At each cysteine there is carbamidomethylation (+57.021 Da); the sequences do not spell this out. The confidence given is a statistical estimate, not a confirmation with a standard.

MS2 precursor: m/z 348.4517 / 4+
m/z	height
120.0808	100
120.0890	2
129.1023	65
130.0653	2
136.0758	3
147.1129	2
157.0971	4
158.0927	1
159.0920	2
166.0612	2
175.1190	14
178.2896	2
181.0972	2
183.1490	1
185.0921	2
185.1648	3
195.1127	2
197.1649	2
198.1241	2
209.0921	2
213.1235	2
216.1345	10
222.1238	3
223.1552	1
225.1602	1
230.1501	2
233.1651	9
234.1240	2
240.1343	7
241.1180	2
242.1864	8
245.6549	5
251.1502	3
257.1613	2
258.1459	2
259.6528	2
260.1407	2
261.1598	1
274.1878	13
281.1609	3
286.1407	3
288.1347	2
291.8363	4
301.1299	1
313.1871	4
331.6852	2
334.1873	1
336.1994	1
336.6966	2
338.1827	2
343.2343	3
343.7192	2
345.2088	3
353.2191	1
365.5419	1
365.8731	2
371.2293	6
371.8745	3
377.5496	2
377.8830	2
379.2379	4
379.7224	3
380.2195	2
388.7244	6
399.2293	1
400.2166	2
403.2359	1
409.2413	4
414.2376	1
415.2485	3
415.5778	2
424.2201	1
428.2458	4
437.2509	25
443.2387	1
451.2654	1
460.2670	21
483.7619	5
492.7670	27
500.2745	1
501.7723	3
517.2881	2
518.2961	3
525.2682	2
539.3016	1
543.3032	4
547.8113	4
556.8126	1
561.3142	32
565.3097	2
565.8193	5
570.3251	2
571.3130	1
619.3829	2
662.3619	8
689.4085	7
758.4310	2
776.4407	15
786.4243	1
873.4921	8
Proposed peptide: FLKEPSKTWVR
Confidence: firm, 99%
PTMs: none; Elemental formula: C66H103N17O16; Calculated monoisotopic mass: 1389.7769 Da; Mass error: +0.6 ppm; Matched intensity: 68%; Bonds covered: 9 of 10; Organism: Mus musculus; Observed mass: 1389.778 Da
Annotated peaks:
175.12 y1
274.19 y2
460.27 y3
561.31 y4
281.16 y4(2+)
689.41 y5
345.21 y5(2+)
776.44 y6
388.72 y6(2+)
873.49 y7
437.25 y7(2+)
291.84 y7(3+)
501.77 y8(2+)
565.82 y9(2+)
377.55 y9(3+)
261.16 b2
518.30 b4
259.65 b4(2+)
158.09 y1-NH3
257.16 y2-NH3
443.24 y3-NH3
222.12 y3-NH3(2+)
543.30 y4-H2O
336.20 y5-H2O(2+)
336.70 y5-NH3(2+)
758.43 y6-H2O
379.72 y6-H2O(2+)
428.25 y7-H2O(2+)
492.77 y8-H2O(2+)
556.81 y9-H2O(2+)
233.17 a2
157.10 int PS-CO
185.09 int PS
198.12 int SK-H2O
216.13 int SK
230.15 int KT
240.13 int KE-H2O
242.19 int LK
258.15 int KE
260.14 int TW-CO
288.13 int TW
313.19 int PSK
353.22 int LKE-H2O
371.23 int LKE
414.24 int PSKT
120.08 immonium F
159.09 immonium W
377.88 y9(3+) isotope

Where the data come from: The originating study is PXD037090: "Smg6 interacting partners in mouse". organism=Mus musculus. Sample conditions: material: chromatoid body from testis; genotype: control (Smg6 floxed, Ngn3-Cre negative); extract: DDX4 immunoprecipitation (chromatoid body isolation). The digest was prepared with trypsin. MS2 spectra: HCD, acquired on LTQ Orbitrap Elite.